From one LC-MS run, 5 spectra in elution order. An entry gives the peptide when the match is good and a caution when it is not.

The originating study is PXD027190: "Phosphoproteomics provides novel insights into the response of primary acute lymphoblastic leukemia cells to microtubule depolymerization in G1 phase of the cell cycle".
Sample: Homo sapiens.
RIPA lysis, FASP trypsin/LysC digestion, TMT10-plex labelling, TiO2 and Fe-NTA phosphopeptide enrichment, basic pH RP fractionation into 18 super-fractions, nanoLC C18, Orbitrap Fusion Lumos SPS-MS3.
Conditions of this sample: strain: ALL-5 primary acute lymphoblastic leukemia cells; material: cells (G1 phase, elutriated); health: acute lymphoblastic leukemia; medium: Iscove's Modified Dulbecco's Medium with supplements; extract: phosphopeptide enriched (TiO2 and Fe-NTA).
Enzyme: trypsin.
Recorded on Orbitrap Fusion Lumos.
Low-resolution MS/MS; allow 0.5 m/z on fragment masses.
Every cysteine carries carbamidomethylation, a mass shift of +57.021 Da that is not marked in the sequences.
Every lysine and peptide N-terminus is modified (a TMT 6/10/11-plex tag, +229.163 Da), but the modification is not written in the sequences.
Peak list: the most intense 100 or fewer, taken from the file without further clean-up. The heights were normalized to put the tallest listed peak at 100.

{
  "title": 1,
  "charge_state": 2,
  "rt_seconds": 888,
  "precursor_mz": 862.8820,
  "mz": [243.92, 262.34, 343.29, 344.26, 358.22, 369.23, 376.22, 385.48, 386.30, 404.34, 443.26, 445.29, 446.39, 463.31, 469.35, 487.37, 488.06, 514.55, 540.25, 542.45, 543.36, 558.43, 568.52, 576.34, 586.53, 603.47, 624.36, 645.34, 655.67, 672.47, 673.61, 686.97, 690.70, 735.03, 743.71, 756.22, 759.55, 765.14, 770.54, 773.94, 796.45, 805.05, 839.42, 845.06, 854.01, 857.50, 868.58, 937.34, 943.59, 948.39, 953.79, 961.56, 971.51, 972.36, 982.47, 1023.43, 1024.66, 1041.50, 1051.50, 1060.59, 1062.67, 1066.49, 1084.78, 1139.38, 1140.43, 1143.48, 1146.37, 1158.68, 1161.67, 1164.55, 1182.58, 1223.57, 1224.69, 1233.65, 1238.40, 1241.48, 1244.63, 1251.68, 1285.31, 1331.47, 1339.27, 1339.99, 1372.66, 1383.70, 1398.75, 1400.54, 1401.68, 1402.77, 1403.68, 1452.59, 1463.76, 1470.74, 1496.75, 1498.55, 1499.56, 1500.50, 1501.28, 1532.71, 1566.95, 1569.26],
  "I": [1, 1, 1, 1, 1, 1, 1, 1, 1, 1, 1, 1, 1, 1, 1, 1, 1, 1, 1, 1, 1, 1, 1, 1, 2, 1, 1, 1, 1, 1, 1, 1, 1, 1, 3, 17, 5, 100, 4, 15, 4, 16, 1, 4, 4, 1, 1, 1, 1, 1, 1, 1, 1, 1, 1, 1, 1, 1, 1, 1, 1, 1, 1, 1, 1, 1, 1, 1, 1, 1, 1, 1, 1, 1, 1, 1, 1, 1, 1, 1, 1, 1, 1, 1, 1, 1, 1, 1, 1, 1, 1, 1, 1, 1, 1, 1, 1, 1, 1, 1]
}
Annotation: y(7)-98 759.55 | b(5)-98 770.54 | p-18^2 854.01 | y(9)-98 1041.50 | b(9)-98 1251.68
Candidate peptides:
#1 RTVS[+79.9663]DNS[+79.9663]LSNSR - medium
#2 RTVS[+79.9663]DNSLS[+79.9663]NSR - very low
#3 RTVS[+79.9663]DNSLSNS[+79.9663]R - very low

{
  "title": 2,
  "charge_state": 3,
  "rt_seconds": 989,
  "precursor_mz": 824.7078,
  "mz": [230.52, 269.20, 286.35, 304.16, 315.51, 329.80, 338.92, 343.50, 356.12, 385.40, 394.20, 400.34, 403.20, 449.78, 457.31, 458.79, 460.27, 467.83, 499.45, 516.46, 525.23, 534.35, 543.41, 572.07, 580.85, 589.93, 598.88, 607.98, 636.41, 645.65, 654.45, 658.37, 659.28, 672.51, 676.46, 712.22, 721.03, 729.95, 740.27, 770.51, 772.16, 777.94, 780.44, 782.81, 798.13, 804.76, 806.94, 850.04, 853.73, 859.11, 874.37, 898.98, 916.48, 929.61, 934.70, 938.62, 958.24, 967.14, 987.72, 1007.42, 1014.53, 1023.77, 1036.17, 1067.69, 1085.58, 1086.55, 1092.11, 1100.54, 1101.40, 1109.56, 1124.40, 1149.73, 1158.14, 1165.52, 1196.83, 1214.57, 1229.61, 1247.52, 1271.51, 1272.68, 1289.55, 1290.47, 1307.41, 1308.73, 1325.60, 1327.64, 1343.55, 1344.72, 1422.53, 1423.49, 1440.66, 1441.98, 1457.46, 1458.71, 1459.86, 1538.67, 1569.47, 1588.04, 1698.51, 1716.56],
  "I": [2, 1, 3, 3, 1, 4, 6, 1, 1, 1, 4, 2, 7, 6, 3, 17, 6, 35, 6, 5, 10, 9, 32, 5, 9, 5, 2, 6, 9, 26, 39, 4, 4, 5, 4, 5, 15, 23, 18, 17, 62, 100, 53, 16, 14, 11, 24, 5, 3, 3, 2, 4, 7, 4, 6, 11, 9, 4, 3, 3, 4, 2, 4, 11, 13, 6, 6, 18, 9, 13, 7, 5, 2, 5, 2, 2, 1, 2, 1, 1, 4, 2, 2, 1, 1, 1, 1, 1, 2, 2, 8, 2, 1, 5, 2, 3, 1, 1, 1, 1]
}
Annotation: y(2) 304.16 | y(6)^2 403.20 | y(3) 460.27 | y(7)^2 467.83 | b(2) 499.45 | y(8)^2 525.23 | b(8)-98^2 534.35 | y(9)-18^2 580.85 | y(9)^2 589.93 | b(9)-98^2 598.88 | y(10)-18^2 or y(10)-17^2 645.65 | y(10)^2 654.45 | y(5)-18 658.37 | y(5)-17 659.28 | y(5) 676.46 | b(11)-98^2 721.03 | y(13)^2 804.76 | b(13)-98^2 850.04 | b(13)^2 898.98 | y(7)-18 916.48 | y(16)-98^2 or y(15)^2 938.62 | b(15)-98^2 958.24 | y(16)^2 987.72 | b(16)-98^2 1036.17 | b(8)-98 1067.69 | b(17)-98^2 1100.54 | b(17)^2 1149.73 | b(8) 1165.52 | y(10)-18 1289.55 | y(10)-18 13C 1290.47 | b(10)-98 1325.60 | y(11) 1422.53 | b(11)-98 1440.66 | b(11) 1538.67
Candidate peptides:
#1 LRPS[+79.9663]TSVDEEDEESERER - low
#2 LRPST[+79.9663]SVDEEDEESERER - very low
#3 LRPSTS[+79.9663]VDEEDEESERER - very low

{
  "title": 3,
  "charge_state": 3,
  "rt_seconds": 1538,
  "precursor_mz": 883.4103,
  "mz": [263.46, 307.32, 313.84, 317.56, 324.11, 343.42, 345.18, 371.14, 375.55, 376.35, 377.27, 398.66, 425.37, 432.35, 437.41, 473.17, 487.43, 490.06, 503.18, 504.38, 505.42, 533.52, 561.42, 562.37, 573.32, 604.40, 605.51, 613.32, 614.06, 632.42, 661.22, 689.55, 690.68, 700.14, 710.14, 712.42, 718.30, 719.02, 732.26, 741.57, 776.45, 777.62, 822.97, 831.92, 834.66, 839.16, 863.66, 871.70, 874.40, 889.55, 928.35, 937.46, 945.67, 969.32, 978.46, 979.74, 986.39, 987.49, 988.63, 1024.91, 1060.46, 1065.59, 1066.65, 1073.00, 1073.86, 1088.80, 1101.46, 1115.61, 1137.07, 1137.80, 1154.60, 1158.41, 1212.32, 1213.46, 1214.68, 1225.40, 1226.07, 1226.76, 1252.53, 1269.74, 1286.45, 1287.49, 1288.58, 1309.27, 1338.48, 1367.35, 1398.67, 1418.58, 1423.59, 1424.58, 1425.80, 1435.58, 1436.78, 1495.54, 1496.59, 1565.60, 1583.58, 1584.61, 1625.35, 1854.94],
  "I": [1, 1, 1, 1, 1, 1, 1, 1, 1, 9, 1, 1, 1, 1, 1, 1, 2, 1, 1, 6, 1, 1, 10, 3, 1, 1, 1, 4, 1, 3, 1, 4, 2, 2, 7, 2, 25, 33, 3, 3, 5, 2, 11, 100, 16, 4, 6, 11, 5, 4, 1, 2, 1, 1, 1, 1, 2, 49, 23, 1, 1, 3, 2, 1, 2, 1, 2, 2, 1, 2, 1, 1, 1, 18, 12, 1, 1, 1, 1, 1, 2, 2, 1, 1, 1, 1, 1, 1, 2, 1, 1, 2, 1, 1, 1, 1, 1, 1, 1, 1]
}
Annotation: y(1) 376.35 | y(1) 13C 377.27 | y(2) 504.38 | y(2) 13C 505.42 | y(3) 561.42 | y(3) 13C 562.37 | y(9)^2 613.32 | y(4) 689.55 | y(4) 13C 690.68 | y(11)^2 718.30 | y(6) 863.66 | b(6) 874.40 | b(7)-98 889.55 | b(7) 987.49 | b(7) 13C 988.63 | y(8) 1065.59 | y(8) 13C 1066.65 | b(9) 1213.46 | b(11) 1423.59 | b(11) 13C 1424.58
Candidate peptides:
#1 SSSTS[+79.9663]DIPEPLCSDSSQGQK - very low
#2 SSS[+79.9663]TSDIPEPLCSDSSQGQK - very low
#3 SS[+79.9663]STSDIPEPLCSDSSQGQK - very low
#4 S[+79.9663]SSTSDIPEPLCSDSSQGQK - very low

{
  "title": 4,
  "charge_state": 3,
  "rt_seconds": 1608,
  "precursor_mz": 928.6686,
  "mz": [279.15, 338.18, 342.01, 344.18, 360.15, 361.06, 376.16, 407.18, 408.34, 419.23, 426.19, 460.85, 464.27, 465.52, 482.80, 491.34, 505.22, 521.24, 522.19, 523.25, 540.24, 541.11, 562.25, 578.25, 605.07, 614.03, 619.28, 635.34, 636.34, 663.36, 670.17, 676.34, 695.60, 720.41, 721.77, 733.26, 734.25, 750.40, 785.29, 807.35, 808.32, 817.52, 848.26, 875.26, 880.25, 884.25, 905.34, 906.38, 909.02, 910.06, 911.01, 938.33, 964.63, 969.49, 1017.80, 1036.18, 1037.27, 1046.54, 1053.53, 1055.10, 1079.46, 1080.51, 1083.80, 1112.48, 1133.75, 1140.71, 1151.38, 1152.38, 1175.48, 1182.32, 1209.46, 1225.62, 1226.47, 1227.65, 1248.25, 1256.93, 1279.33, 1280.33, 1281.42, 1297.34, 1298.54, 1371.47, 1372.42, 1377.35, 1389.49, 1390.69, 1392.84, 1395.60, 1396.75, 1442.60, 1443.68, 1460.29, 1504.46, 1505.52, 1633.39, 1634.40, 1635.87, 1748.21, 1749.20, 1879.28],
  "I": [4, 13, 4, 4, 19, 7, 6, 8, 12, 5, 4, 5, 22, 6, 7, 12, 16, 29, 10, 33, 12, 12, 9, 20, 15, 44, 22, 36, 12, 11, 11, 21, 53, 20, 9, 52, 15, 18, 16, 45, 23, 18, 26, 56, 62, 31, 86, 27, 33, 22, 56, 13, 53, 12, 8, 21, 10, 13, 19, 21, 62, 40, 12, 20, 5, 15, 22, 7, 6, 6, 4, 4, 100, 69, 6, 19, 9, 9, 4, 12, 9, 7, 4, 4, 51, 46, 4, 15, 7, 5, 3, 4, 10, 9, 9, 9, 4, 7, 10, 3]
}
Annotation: y(2) 338.18 | b(2) 344.18 | y(3)-98 407.18 | y(4)-98 464.27 | b(7)^2 482.80 | b(3) 491.34 | y(3) 505.22 | y(5)-98 521.24 | y(5)-98 13C 522.19 | b(8)^2 540.24 | y(4) 562.25 | y(6)-98 578.25 | y(5) 619.28 | y(7)-98 635.34 | y(7)-98 13C 636.34 | y(6) 676.34 | b(5) 720.41 | y(7) 733.26 | y(7) 13C 734.25 | y(8)-98 750.40 | y(9)-98 807.35 | y(9)-98 13C 808.32 | b(12)^2 817.52 | y(8) 848.26 | b(13)^2 875.26 | y(9) 905.34 | y(9) 13C 906.38 | y(16)^2 911.01 | y(10)-98 938.33 | b(17)^2 1055.10 | b(8) 1079.46 | b(8) 13C 1080.51 | b(18)^2 1083.80 | b(20)^2 1140.71 | y(11) 1151.38 | y(11) 13C 1152.38 | y(12)-98 1182.32 | b(9)-17 1209.46 | b(9) 1226.47 | b(9) 13C 1227.65 | b(22)-98^2 1256.93 | y(12) 1280.33 | y(12) 13C 1281.42 | b(10)-18 1371.47 | b(10)-18 13C 1372.42 | y(13)-18 1377.35 | b(10) 1389.49 | y(13) 1395.60 | y(13) 13C 1396.75 | b(11) 1504.46 | b(11) 13C 1505.52
Candidate peptides:
#1 GGM[+15.9949]NDDEDFYDEDMGDGGGGS[+79.9663]YR - high

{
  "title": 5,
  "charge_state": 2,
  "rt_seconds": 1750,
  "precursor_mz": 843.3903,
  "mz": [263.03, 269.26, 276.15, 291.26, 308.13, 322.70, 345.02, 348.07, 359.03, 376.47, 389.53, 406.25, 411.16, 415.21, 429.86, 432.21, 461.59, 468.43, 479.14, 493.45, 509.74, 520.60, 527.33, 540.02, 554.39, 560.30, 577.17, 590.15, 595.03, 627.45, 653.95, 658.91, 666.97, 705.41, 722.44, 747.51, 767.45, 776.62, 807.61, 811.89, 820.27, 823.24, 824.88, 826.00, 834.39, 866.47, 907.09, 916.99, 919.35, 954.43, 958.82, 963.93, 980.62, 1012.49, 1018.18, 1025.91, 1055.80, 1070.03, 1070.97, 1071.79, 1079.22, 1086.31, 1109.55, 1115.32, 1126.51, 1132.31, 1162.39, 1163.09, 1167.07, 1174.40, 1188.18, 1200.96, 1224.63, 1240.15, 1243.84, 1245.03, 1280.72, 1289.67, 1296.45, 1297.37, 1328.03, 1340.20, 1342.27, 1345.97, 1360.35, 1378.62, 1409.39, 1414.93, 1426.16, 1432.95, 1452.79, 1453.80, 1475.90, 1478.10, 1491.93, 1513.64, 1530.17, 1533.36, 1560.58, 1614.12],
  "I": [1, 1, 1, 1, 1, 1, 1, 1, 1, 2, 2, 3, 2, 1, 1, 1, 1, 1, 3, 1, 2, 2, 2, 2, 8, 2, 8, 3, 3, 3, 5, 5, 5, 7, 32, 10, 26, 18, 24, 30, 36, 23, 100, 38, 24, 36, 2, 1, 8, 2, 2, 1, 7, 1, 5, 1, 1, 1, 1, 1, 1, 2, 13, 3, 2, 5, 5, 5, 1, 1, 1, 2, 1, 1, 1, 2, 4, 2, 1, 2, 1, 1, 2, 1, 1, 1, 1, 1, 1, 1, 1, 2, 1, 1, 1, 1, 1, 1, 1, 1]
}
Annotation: y(3)-98 308.13 | y(3) 406.25 | y(5)-98 479.14 | b(3) 554.39 | y(5) 577.17 | b(5) 767.45 | y(7) 820.27 | p-18^2 834.39 | b(6) 866.47 | y(8) 919.35 | b(7) 980.62 | b(8) 1109.55 | y(10)-17 1115.32 | y(10) 1132.31 | b(10) 1280.72
Candidate peptides:
#1 NPINVVNEGNYS[+79.9663]G - fairly high
#2 NPINVVNEGNY[+79.9663]SG - very low